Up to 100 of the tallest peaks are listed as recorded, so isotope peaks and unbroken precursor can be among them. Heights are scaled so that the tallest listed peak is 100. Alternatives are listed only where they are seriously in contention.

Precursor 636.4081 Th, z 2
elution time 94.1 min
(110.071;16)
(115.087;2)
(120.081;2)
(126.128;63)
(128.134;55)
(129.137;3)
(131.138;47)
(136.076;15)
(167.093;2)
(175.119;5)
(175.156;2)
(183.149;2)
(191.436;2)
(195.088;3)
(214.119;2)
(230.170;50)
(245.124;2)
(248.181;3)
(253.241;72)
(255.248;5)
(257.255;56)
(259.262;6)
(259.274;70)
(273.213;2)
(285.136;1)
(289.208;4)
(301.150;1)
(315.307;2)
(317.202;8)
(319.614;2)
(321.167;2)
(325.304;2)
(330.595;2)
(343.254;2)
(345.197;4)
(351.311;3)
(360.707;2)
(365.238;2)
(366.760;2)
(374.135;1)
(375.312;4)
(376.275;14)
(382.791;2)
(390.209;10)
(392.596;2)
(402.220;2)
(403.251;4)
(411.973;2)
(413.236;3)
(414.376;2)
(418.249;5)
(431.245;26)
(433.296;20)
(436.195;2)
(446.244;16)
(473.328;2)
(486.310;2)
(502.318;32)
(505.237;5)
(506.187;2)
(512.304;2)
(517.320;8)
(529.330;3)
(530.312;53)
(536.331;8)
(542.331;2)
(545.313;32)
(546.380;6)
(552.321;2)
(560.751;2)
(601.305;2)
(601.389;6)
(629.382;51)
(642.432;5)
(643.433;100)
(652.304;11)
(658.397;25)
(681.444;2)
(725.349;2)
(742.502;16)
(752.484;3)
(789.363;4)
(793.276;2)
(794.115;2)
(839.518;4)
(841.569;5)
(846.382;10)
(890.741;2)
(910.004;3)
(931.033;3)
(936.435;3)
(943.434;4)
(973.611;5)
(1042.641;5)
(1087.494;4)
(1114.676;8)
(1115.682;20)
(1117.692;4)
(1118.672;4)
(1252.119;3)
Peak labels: 643.433 (y4), 126.128 (tag reporter), 128.134 (tag reporter), 530.312 (b3), 629.382 (b4), 230.170 (whole tag), 131.138 (tag reporter), 502.318 (a3), 431.245 (b2), 433.296 (y2), 742.502 (y5), 376.275 (y1), 317.202 (b1), 601.389 (a4), 546.380 (y3), 841.569 (y6), 289.208 (a1), 403.251 (a2), 839.518 (b6), 413.236 (b2-H2O), 129.137 (tag reporter), 512.304 (b3-H2O)
First choice: (tmt)-SNVVPIGK(tmt)
Certainty: 99%
Formula: C52[13C]8H104N12[15N]2O15
Monoisotopic mass: 1270.8015 Da
Precursor error: +0.1 ppm
Intensity explained: 51%
Backbone bonds with an ion: 7 of 7
Measured neutral mass: 1270.802 Da
Order taken from the database: none

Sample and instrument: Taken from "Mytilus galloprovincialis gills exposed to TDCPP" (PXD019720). The analysed material came from Mytilus galloprovincialis. Sample details: run type: fraction series; material: gills; mixed conditions: control, solvent control (acetone) and TDCPP 10 µg/L at 7 and 28 days; extract: high pH reversed-phase peptide fraction; fraction: fraction 6. The proteins were cleaved with trypsin. The peptides were measured on LTQ Orbitrap Elite.